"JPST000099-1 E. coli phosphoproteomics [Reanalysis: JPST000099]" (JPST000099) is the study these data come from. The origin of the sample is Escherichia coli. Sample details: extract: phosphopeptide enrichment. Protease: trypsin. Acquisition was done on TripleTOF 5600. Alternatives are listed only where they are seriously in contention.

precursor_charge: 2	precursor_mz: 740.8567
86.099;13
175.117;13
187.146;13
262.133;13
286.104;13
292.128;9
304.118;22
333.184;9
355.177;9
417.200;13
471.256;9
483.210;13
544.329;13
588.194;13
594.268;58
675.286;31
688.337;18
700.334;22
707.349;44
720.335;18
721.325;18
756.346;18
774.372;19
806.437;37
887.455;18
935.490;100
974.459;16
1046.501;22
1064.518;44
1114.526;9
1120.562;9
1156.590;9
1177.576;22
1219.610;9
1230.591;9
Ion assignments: 86.099 [L/I immonium], 286.104 [b3-H2O+], 304.118 [b3+], 417.200 [b4+], 594.268 [y6+], 675.286 [b6+], 688.337 [y13-H2O++], 707.349 [y7+], 756.346 [b7-H2O+], 806.437 [y8+], 974.459 [b9+], 1046.501 [y10-H2O+], 1064.518 [y10+], 1177.576 [y11+]
Top candidate: SDTLEEVLSSSGEK
Conf.: probable
PTMs: none
Theoretical neutral mass: 1479.6940 Da
Share of listed intensity explained: 51%
Backbone bonds with an ion: 6 of 13
From protein: Uncharacterized protein YqjD (yqjD, P64583)
Species: Escherichia coli
Specificity: one end was not made by the enzyme
Order taken from the database: S1-T3, S10-K14